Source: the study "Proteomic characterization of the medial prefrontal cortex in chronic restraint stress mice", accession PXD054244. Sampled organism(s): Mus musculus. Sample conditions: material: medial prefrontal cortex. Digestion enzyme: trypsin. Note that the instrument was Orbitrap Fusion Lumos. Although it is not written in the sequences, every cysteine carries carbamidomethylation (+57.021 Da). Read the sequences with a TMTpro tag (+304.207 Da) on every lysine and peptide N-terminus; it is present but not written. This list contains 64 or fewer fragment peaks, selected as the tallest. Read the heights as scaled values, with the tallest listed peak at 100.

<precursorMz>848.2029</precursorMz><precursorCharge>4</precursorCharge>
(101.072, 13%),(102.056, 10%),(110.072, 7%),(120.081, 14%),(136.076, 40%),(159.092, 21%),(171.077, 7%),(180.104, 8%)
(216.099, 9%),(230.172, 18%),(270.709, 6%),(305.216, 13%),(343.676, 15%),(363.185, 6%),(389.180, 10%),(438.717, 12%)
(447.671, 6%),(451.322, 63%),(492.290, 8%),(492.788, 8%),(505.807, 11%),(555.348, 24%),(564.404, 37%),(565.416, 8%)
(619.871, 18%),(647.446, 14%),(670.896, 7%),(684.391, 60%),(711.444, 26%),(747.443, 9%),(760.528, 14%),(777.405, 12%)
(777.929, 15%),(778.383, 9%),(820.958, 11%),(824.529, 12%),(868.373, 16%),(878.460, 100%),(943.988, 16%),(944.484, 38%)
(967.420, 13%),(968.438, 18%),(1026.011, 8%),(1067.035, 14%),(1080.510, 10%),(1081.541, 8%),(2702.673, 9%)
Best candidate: GKSEVEEWSDMYTVTSQLM(ox)LK
Probability correct: 0.99
Elemental formula: C131[13C]21H244N28[15N]6O47S2; Calculated mass: 3388.7716 Da; Bond coverage: 12 of 20; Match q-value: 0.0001; Protein match: Cell adhesion molecule 1 (Cadm1, Q8R5M8); Order not fixed by the main ion series: G1-E4, W8-S9, T13-Q17
Ion assignments:
y1 +K	451.322
y2 +L	564.404
y3 +M(ox)	711.444
y4 +L	824.529
y9^2	670.896
b4^2	505.807
b5^2 +V	555.348
b6^2 +E	619.871
b7^2 +E	684.391
b9^2 +WS	820.958
b10^2 +D	878.460
b11^2 +M	943.988
y3-64	647.446
y4-64	760.528
b13-18^2	1067.035
internal SQ	216.099
imm. Q	101.072
imm. E	102.056
imm. Y	136.076
imm. W	159.092
intact tag	305.216